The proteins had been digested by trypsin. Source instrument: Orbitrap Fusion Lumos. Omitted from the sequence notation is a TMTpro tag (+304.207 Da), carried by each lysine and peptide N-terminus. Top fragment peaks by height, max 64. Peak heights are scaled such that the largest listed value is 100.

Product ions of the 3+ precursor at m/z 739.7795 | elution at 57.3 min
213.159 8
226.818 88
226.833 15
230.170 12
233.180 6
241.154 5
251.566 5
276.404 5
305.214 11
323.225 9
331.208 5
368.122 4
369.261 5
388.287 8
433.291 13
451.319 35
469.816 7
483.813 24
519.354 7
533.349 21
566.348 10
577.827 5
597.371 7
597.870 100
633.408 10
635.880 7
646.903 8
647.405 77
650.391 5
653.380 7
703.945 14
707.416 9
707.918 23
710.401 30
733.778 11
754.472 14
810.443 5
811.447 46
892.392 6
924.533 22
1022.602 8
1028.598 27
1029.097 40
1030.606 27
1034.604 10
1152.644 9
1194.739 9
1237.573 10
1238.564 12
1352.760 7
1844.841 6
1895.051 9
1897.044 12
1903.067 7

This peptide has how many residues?
Residues: 13.

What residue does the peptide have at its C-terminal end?
K, that is, lysine.

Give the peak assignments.
internal VI: 213.159
tag ion: 305.214
b1++: 369.261
b3++: 433.291
y1+: 451.319
b4++: 483.813
b5++: 533.349
y2+: 566.348
b6++: 597.870
b7++: 647.405
y3+: 653.380
b8++: 703.945
y4+: 710.401
parent-H2O+++: 733.778
b9++: 754.472
y5+: 811.447
y6+: 924.533
y8+: 1152.644
b6+: 1194.739
y10+: 1352.760

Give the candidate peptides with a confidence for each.
KGATVQ[Deamidated]VITGSDK (99%)